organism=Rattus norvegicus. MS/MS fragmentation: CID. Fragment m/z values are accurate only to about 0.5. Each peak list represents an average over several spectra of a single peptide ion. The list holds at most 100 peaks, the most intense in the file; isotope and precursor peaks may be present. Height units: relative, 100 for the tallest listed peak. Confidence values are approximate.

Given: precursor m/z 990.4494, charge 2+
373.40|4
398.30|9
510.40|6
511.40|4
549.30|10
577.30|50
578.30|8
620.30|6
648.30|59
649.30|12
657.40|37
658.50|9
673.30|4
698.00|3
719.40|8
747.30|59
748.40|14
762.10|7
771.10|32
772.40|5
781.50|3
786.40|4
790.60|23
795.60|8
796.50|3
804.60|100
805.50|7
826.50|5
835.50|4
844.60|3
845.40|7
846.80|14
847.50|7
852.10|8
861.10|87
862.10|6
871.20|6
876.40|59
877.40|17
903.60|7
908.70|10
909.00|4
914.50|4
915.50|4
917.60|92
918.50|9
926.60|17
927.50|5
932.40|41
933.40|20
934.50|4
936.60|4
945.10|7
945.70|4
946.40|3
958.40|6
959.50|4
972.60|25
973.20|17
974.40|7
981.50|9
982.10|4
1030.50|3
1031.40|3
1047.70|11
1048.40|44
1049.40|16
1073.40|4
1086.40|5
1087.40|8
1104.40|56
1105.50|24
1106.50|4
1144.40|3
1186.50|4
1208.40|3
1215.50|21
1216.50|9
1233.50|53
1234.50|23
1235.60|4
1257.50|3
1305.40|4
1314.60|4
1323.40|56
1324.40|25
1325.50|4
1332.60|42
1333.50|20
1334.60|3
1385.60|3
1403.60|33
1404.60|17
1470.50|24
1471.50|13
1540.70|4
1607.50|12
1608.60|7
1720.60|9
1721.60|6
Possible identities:
#1 Q[Gln->pyro-Glu]QAEHAVEGDC[Carbamidomethyl]DFHILK (prob. 0.99)
Mods: cyclisation to pyroglutamate on Q1 and carbamidomethylation on C11 | Molecular formula: C85H126N24O29S | Calculated monoisotopic mass: 1978.8843 Da | Bonds covered: 14 of 16 | From protein: Alpha-2-HS-glycoprotein (Ahsg, P24090) | Residues: 104-120
Identified fragments: y4 = 510.40; a5 = 549.30; b5 = 577.30; b5 M+1 = 578.30; a6 = 620.30; b6 = 648.30; b6 M+1 = 649.30; y5 = 657.40; y5 M+1 = 658.50; a7 = 719.40; b7 = 747.30; b7 M+1 = 748.40; y13^2+ = 771.10; y6 = 772.40; b14^2+ = 804.60; y14^2+ = 835.50; b15^2+ = 861.10; b8 = 876.40; b8 M+1 = 877.40; y7-18 = 914.50; b16^2+ = 917.60; y7 = 932.40; b9 = 933.40; b9 M+1 = 934.50; precursor-18^2+ = 981.50; b10-17 = 1031.40; b10 = 1048.40; b10 M+1 = 1049.40; y9-18 = 1086.40; y9-17 = 1087.40; y9 = 1104.40; y9 M+1 = 1105.50; b11 = 1208.40; y10-18 = 1215.50; y10 = 1233.50; y10 M+1 = 1234.50; b12-18 = 1305.40; y11-18 = 1314.60; b12 = 1323.40; b12 M+1 = 1324.40; y11 = 1332.60; y11 M+1 = 1333.50; y12-18 = 1385.60; y12 = 1403.60; y12 M+1 = 1404.60; b13 = 1470.50; b13 M+1 = 1471.50; y13 = 1540.70; b14 = 1607.50; b14 M+1 = 1608.60; b15 = 1720.60; b15 M+1 = 1721.60